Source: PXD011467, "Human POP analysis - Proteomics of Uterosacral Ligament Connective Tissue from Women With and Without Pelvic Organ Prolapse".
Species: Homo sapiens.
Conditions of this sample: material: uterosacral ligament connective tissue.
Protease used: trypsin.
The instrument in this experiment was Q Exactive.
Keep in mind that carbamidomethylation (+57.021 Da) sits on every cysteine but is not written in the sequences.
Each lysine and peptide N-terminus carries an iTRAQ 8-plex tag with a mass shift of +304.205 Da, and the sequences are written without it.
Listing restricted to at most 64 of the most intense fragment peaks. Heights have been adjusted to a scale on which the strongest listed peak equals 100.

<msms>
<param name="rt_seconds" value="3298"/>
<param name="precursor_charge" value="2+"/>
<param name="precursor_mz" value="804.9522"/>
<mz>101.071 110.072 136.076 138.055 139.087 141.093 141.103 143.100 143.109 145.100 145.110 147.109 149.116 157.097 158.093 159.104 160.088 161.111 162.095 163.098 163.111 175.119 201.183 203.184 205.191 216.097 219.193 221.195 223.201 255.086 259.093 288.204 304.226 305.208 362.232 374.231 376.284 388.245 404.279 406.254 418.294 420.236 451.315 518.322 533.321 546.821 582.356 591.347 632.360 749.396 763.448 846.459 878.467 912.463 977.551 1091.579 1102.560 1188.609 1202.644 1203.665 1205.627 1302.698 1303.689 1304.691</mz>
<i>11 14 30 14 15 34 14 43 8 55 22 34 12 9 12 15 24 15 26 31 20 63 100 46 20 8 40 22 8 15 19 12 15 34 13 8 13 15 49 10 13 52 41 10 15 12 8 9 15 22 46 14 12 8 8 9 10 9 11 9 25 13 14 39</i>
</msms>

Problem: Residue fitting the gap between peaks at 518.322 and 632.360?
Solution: The gap comes to 114.038. The residue that fits is asparagine (N), residue mass 114.043.

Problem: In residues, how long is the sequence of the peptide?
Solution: 11 residues in total.

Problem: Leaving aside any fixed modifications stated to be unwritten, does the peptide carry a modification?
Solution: No, none to report.

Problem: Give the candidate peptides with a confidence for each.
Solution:
1. VNNVDFTNIIR (almost certain, 99%)

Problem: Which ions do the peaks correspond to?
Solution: 158.093 -> y1-17; 175.119 -> y1; 288.204 -> y2; 376.284 -> a1; 404.279 -> b1; 518.322 -> b2; 632.360 -> b3; 763.448 -> y6; 846.459 -> b5; 878.467 -> y7; 977.551 -> y8; 1091.579 -> y9; 1188.609 -> y10-17; 1205.627 -> y10; 1303.689 -> b9-18; 1304.691 -> b9-17

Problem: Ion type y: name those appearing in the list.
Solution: y1, y2, y6, y7, y8, y9 and y10.

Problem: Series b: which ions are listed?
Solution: b1, b2, b3 and b5.

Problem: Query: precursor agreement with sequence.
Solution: Theoretical m/z 804.9542; mass error -2.5 ppm.